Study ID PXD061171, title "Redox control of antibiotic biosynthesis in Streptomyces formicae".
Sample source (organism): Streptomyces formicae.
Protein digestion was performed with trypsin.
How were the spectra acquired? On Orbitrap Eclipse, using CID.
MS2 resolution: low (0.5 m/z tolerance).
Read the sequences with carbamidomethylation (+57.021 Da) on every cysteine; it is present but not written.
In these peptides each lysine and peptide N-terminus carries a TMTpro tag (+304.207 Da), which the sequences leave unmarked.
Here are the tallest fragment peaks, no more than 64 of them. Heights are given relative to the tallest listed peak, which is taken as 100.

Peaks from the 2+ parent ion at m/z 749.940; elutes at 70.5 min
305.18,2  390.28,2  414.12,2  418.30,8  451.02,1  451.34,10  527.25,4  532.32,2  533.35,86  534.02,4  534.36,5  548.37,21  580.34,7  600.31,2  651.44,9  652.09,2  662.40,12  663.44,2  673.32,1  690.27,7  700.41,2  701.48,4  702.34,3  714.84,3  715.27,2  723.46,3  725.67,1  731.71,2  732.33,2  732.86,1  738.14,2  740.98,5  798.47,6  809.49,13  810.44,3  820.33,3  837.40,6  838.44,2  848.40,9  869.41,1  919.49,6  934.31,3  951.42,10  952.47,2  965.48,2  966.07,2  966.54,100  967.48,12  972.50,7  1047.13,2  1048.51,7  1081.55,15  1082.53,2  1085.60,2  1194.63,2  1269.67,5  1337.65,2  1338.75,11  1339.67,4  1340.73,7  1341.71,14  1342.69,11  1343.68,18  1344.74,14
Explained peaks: 451.34 -> y(1) +K | 580.34 -> y(2) +E | 651.44 -> y(3) +A | 798.47 -> y(4) +F | 966.54 -> y(6) +PA | 1081.55 -> y(7) +D | 418.30 -> b(1) +L | 533.35 -> b(2) +D | 701.48 -> b(4) +PA | 848.40 -> b(5) +F | 919.49 -> b(6) +A | 1048.51 -> b(7) +E | 532.32 -> y(7)-H2O++ | 390.28 -> a(1) | 740.98 -> precursor-H2O++ | 967.48 -> y(6) isotope | 1082.53 -> y(7) isotope
Candidate: LDPAFAEK [0.99]
Mods: only the fixed ones; Molecular formula: C57[13C]14H113N11[15N]4O19; Calculated monoisotopic mass: 1497.8688 Da; Bonds covered: 6 of 7; Observed mass: 1497.865 Da